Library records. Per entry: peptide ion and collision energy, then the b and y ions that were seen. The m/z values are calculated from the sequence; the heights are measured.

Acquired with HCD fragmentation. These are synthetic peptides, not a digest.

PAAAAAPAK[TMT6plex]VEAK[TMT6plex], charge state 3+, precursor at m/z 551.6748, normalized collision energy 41
169.097[5098] b2
240.134[5400] b3
311.171[2400] b4
376.276[2700] y1
382.208[1600] b5
447.313[1600] y2
516.845[500] y5^2
576.355[1000] y3
600.889[10000] y7^2
636.408[2800] y8^2
671.927[2200] y9^2
675.424[1300] y4
707.445[1899] y10^2
742.964[2000] y11^2
778.482[900] y12^2
1200.772[700] y7

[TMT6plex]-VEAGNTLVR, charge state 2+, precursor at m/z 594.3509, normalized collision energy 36
175.119[10000] y1
274.187[900] y2
329.239[2300] b1
387.271[600] y3
458.281[2500] b2
488.319[500] y4
529.318[1300] b3
586.340[2400] b4
659.383[1899] y6
700.383[5601] b5
730.421[4900] y7
801.430[8398] b6
859.463[7100] y8
914.514[4500] b7
1013.583[3799] b8

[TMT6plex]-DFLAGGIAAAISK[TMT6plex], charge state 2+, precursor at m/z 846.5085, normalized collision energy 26
345.197[6001] b1
376.276[4700] y1
463.308[8301] y2
492.266[4700] b2
576.392[5000] y3
605.350[9102] b3
647.429[5098] y4
676.387[9702] b4
718.466[5801] y5
733.408[3000] b5
789.503[10000] y6
790.430[2800] b6
902.587[2000] y7
903.514[8198] b7
959.609[2400] y8
974.551[4199] b8
1016.630[8101] y9
1045.588[3799] b9
1087.667[6499] y10
1116.625[3401] b10
1200.751[2200] y11
1229.709[3401] b11
1316.741[1400] b12
1347.820[3000] y12

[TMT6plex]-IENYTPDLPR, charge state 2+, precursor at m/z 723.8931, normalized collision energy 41
175.119[6499] y1
272.172[4299] y2
343.254[3101] b1
385.256[10000] y3
472.297[3601] b2
500.283[100] y4
586.340[5698] b3
597.336[1400] y5
698.383[400] y6
749.403[3201] b4
850.451[1801] b5
861.446[500] y7
975.489[900] y8
1062.531[2100] b7
1104.532[800] y9

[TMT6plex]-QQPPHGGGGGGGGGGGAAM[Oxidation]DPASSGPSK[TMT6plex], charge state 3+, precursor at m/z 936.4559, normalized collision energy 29
358.229[1000] b1
376.276[600] y1
409.230[300] b5^2
437.740[200] b6^2
463.308[200] y2
466.251[200] b7^2
480.272[1300] y8^2
486.287[3401] b2
494.762[300] b8^2
523.272[200] b9^2
537.785[100] y9^2
551.783[500] b10^2
560.361[2300] y3
580.294[400] b11^2
583.340[400] b3
608.805[700] b12^2
617.382[2800] y4
637.315[800] b13^2
665.826[800] b14^2
694.337[900] b15^2
704.414[2700] y5
710.851[100] y13^2
722.848[2000] b16^2
758.366[3101] b17^2
791.446[2800] y6
793.885[2900] b18^2
817.452[2000] b5
862.483[900] y7
867.402[1300] b19^2
874.473[600] b6
924.916[6499] b20^2
959.536[10000] y8
973.442[300] b21^2
988.516[300] b8
995.958[500] y23^2
1008.961[900] b22^2
1045.538[300] b9
1052.477[200] b23^2
1064.487[400] y24^2
1074.563[2000] y9
1095.993[200] b24^2
1102.559[400] b10
1124.504[200] b25^2
1159.581[500] b11
1161.540[900] y26^2
1216.602[500] b12
1221.598[800] y10
1273.624[300] b13
1292.635[700] y11
1330.645[300] b14
1387.666[400] b15
1420.694[200] y13
1444.688[300] b16
1515.725[500] b17
1586.762[300] b18
1848.824[300] b20

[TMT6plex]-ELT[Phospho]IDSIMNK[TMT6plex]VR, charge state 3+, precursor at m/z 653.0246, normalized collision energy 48
175.119[7402] y1
274.187[1000] y2
316.226[300] y3^2
359.213[10000] b1
373.248[400] y4^2
438.768[700] y5^2
472.297[4399] b2
495.310[300] y6^2
538.826[4399] y7^2
596.339[300] y8^2
631.445[300] y3
652.882[400] y9^2
745.488[1000] y4
876.529[1400] y5
989.613[400] y6
1076.645[800] y7
1191.672[800] y8
1304.756[200] y9

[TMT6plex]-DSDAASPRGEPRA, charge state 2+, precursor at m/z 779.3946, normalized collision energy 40
343.209[10000] y3
345.197[2700] b1
470.752[1300] y9^2
506.270[2300] y10^2
547.256[3701] b3
607.300[2200] y12^2
618.293[1500] b4
689.330[1300] b5
734.871[1700] b12^2
776.362[2100] b6
1011.533[1400] y10
1215.580[1400] b10

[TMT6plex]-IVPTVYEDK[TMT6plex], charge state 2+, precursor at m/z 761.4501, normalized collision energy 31
343.254[5200] b1
376.276[3701] y1
442.323[9399] b2
491.303[900] y2
540.792[500] y7^2
590.327[800] y8^2
620.345[600] y3
640.423[500] b4
739.492[800] b5
783.409[1600] y4
882.477[600] y5
902.555[400] b6
983.525[500] y6
1031.597[400] b7
1080.578[10000] y7
1146.624[1700] b8
1179.646[3101] y8

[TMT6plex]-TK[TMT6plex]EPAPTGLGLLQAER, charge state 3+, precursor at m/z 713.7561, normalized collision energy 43
175.119[10000] y1
252.132[400] y4^2
304.162[1100] y2
331.218[3601] b1
344.742[2600] b2^2
375.199[1899] y3
409.263[8799] b3^2
457.789[5200] b4^2
493.308[7798] b5^2
503.257[1899] y4
541.834[600] b6^2
592.358[2400] b7^2
616.341[2200] y5
620.869[5298] b8^2
677.411[1500] b9^2
688.476[1801] b2
705.922[3601] b10^2
729.425[1300] y6
762.464[600] b11^2
786.447[3501] y7
817.518[2500] b3
899.531[1100] y8
914.571[1100] b4
956.552[3000] y9
985.608[1500] b5
1057.600[2300] y10
1154.653[3401] y11
1225.690[700] y12
1240.730[200] b8
1322.743[3201] y13
1353.814[100] b9
1410.836[200] b10
1451.785[300] y14